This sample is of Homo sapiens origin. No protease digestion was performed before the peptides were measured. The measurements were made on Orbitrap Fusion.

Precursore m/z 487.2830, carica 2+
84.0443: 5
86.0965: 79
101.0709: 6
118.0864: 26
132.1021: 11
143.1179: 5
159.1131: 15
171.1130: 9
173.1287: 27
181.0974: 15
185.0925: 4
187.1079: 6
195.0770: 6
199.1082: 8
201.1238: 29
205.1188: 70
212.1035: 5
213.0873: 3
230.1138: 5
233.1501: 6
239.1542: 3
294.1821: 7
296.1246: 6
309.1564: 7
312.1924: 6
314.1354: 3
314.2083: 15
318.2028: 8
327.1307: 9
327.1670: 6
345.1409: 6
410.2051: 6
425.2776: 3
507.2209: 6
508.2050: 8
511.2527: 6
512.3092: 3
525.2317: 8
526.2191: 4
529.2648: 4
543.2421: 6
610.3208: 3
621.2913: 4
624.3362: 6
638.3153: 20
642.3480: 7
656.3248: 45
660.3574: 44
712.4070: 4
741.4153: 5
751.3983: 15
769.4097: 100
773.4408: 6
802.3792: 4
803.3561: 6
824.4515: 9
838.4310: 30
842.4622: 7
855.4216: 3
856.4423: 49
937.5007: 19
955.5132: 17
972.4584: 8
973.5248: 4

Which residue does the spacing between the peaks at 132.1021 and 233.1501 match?
The observed gap, 101.0480, agrees with the residue mass of threonine (T), 101.0477.

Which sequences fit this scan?
SLIPTQTTI
How sure: high

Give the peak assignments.
132.1021  y1
233.1501  y2
660.3574  y6
773.4408  y7
201.1238  b2
314.2083  b3
512.3092  b5
741.4153  b7
842.4622  b8
642.3480  y6-H2O
824.4515  b8-H2O
173.1287  a2
294.1821  IPT-H2O internal
309.1564  PTQ-H2O internal
312.1924  IPT internal
327.1670  PTQ internal
425.2776  LIPT internal
529.2648  PTQTT internal
84.0443  immonium Q-NH3
86.0965  immonium L/I
101.0709  immonium Q

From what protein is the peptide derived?
Ribonucleoprotein PTB-binding 2 (RAVER2, Q9HCJ3), residues 473 to 481.